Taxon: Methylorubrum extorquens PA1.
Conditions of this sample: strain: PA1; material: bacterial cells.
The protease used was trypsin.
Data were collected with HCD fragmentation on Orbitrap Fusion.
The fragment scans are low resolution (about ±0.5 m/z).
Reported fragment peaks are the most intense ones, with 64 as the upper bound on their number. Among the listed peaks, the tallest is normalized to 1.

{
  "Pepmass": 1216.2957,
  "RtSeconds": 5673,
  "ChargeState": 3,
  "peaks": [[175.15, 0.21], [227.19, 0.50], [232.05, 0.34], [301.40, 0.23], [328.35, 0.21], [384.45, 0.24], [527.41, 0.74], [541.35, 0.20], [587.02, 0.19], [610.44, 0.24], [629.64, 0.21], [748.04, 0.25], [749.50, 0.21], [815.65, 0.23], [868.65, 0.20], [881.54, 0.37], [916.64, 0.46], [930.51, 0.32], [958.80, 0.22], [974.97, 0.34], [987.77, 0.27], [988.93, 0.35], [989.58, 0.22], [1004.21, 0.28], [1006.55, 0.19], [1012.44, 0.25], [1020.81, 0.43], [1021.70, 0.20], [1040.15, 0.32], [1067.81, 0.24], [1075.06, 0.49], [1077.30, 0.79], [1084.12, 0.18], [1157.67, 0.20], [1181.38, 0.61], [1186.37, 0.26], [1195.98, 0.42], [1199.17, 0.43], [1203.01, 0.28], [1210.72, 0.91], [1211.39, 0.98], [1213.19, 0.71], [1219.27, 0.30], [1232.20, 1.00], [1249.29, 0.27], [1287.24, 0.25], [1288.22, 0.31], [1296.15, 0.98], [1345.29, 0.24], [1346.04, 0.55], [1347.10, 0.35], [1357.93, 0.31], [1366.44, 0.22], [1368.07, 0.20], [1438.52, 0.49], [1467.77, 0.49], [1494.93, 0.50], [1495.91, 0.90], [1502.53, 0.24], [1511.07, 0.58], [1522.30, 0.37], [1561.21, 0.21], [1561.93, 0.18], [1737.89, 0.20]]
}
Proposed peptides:
#1 PETAQTSGSVVQTGGVAFANHLPLALIAGPC(+57.02)QLEGR [probable, 90%]
Monoisotopic mass: 3645.8573 Da | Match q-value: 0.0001 | Protein: 2-dehydro-3-deoxyphosphooctonate aldolase (kdsA, A0A2N9AR32) | Residues: 2-37 | Species: Methylorubrum extorquens
Peak assignments:
175.15	y1 +R
232.05	y2 +G
916.64	y8
987.77	y9 +A
1494.93	y14
748.04	y14++
1075.06	y20++
1181.38	y23++ +GGV
1296.15	y25++ +QT
1345.29	y26++ +V
1438.52	y28++ +SV
1561.21	y31++ +TSG
227.19	b2 +PE
328.35	b3 +T
527.41	b5 +AQ
1020.81	b21++
1077.30	b22++ +L
1366.44	b28++
610.44	b6-H2O
1157.67	a12
1210.72	prec-H2O+++